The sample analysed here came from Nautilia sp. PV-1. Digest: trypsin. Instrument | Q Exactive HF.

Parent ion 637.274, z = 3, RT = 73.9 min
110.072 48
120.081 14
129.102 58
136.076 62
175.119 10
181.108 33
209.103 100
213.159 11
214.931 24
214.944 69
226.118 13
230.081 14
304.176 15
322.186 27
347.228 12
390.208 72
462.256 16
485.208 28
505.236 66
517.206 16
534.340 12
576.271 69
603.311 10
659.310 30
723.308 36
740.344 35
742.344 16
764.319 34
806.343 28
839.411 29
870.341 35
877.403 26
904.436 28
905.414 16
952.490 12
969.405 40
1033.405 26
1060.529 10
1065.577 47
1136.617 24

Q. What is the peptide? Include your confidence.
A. DKDGFNSIYM[Oxidation]M[Oxidation]ADSGAR, probability 0.99

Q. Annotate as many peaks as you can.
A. [(120.081, "immonium F"), (136.076, "immonium Y"), (175.119, "y1"), (226.118, "b2-H2O"), (390.208, "y4"), (485.208, "y9-CH4SO²⁺"), (505.236, "y5"), (517.206, "y9²⁺"), (576.271, "y6"), (659.310, "y7-CH4SO"), (723.308, "y7"), (764.319, "b7"), (806.343, "y8-CH4SO"), (870.341, "y8"), (877.403, "b8"), (969.405, "y9-CH4SO"), (1033.405, "y9")]